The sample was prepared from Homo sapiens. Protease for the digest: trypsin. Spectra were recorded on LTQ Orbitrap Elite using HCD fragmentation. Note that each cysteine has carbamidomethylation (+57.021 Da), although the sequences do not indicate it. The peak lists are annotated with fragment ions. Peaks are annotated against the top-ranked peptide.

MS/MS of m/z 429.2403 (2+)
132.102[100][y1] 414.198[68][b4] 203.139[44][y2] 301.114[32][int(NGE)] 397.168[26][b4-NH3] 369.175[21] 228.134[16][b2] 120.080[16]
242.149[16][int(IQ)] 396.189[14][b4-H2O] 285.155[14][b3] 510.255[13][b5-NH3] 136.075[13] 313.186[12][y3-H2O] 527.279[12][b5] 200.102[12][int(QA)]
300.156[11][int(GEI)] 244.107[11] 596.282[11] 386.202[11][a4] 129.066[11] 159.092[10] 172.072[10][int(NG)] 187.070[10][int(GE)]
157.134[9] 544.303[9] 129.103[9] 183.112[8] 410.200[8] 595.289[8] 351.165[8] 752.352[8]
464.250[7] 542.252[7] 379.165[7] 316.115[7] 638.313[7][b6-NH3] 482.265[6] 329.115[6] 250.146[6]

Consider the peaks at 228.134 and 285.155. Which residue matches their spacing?
A difference of 57.021 is observed; it matches glycine (G), residue mass 57.021.

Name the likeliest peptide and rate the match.
LNGEIQAL (confidence 0.98)

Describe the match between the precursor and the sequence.
Error +0.7 ppm vs. calculated m/z 429.2400.

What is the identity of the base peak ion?
The peak at m/z 132.102 is the ion y1, which here means the last residue (L), charge 1+.

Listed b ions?
b2, b3, b4 and b5.

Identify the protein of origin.
Apolipoprotein B-100 (APOB, P04114), residues 2450 to 2457; it is shared, with other genes numbering 1.